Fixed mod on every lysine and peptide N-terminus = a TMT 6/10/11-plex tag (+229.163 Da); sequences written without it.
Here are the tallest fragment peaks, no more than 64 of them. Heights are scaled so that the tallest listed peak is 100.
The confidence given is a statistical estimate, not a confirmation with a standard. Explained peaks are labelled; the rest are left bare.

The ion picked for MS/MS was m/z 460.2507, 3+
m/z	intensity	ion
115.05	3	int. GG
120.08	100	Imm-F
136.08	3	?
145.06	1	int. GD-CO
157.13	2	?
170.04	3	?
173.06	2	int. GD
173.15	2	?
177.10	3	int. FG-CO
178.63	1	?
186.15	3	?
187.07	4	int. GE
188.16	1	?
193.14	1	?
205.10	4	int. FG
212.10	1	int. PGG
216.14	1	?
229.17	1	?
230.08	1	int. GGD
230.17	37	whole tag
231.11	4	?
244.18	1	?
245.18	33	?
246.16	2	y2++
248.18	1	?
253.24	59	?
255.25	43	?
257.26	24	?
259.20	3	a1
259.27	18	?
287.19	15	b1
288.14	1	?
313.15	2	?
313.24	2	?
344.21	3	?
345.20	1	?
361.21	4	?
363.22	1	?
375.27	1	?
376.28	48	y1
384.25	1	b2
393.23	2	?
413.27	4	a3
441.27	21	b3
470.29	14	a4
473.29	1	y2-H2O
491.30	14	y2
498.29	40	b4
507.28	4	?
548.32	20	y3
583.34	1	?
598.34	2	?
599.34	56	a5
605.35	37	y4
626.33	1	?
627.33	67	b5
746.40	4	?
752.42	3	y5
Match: GPGGEFGGDK (confidence 99%)
Precursor mass error: +0.6 ppm; Share of listed intensity explained: 68%; Precursor neutral mass: 1377.730 Da; Order not fixed by the main ion series: none

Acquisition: Species sampled: Lathyrus oleraceus subsp. oleraceus. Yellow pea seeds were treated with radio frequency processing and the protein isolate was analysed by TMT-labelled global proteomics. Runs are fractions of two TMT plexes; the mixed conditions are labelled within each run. Experimental condition: material: seed protein isolate. The digest was prepared with trypsin. Instrument for these spectra: Q Exactive.